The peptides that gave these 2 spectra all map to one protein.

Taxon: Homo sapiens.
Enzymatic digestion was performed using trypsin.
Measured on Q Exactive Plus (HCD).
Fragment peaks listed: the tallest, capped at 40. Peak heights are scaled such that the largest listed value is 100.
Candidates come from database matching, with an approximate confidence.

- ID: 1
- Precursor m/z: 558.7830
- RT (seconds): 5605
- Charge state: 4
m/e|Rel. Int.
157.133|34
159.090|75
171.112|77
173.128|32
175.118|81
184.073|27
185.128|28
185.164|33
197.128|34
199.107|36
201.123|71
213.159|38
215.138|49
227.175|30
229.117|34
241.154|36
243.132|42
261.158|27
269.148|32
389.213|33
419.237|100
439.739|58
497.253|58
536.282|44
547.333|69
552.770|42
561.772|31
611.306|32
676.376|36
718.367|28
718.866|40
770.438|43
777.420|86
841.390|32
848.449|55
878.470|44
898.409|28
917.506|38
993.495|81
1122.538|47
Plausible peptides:
  GIWEHQFLVQ(deam)N(deam)TTEKPFR, 0.99
Matched peaks: immonium W (159.090), b_2 (171.112), y_1 (175.118), int. LV-CO (185.164), int. VQ(deam)-CO (201.123), int. LV (213.159), int. VQ(deam) (229.117), int. FL (261.158), y_6^2 (389.213), y_3 (419.237), y_7^2 (439.739), y_8^2 (497.253), y_4 (547.333), y_9-H2O^2 (552.770), y_9^2 (561.772), y_10^2 (611.306), y_5 (676.376), y_6 (777.420), y_7 (878.470), b_7 (898.409), y_8 (993.495), y_9 (1122.538)

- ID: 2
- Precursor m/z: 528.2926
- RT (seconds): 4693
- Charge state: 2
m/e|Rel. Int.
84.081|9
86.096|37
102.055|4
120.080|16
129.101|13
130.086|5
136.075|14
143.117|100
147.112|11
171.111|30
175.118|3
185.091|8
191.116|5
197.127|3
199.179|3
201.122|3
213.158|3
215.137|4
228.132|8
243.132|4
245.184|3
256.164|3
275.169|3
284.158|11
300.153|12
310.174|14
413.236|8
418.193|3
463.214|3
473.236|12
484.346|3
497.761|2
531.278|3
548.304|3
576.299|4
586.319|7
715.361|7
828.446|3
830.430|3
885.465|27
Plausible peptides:
  AVGLQ(deam)LYYK, 0.99
Matched peaks: immonium K-NH3 (84.081), immonium L/I (86.096), y_1-H2O (129.101), y_1-NH3 (130.086), immonium Y (136.075), a_2 (143.117), y_1 (147.112), b_2 (171.111), int. LQ(deam)-CO (215.137), b_3 (228.132), int. LQ(deam) (243.132), int. GLQ(deam) (300.153), y_2 (310.174), int. GLQ(deam)L (413.236), y_3 (473.236), y_4 (586.319), y_5 (715.361), y_6 (828.446), y_7 (885.465)

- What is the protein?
  Serpin B10 (SERPINB10, P48595).

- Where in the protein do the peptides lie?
  GIWEHQFLVQNTTEKPFR (191-208), AVGLQLYYK (236-244).

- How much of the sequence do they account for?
  Coverage: 27 of 397 residues, 7%.